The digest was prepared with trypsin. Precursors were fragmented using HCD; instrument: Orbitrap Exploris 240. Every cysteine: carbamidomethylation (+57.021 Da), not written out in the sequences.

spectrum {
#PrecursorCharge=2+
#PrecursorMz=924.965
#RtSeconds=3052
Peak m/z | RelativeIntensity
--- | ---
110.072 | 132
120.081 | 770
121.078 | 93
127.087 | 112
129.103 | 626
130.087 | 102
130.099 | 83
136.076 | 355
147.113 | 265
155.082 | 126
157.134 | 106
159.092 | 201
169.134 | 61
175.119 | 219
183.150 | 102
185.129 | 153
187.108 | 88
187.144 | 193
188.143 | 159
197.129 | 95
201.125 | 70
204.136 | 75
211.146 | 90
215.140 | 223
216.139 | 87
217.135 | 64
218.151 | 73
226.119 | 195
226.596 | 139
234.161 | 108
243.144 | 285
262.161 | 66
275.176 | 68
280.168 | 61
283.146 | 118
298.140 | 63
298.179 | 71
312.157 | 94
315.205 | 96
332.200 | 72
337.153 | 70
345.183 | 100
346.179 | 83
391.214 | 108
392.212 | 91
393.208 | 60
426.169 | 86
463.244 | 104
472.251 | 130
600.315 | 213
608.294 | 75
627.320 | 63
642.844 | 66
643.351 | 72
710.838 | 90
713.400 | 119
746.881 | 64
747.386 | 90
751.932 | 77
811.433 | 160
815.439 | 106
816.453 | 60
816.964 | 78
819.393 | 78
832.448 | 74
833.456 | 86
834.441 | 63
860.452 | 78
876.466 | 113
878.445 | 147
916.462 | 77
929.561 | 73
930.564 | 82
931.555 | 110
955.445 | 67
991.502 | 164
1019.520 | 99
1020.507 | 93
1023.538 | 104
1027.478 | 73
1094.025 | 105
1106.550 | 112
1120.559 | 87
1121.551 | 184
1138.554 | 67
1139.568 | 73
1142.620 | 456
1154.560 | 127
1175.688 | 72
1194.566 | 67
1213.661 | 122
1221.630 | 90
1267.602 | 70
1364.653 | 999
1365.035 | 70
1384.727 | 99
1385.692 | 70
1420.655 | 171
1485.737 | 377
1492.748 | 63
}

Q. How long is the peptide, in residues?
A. Residue count: 14.

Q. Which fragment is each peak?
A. y(1) (175.119) | y(4) (600.315) | y(5) (747.386) | y(7) (1023.538) | y(8) (1138.554) | y(9) (1267.602) | y(10) (1364.653) | y(11) (1492.748) | y(11)^2+ (746.881) | y(8)-18 (1120.559) | a(2) (215.140) | precursor-17^2+ (916.462) | immonium F (120.081) | immonium Y (136.076)

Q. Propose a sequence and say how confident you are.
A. IENKPEDYIFVYYR
Certainty: 0.99

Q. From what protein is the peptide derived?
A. Violaxanthin de-epoxidase, chloroplastic (VDE1, Q39249), residues 299 to 312 (shared; other genes: 2).

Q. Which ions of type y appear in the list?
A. y1, y4, y5, y7, y8, y9, y10 and y11.

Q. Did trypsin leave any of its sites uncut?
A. None were missed.

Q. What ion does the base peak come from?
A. Peak at m/z 1364.653, assigned y(10): the last 10 residues (PEDYIFVYYR), charge 1+.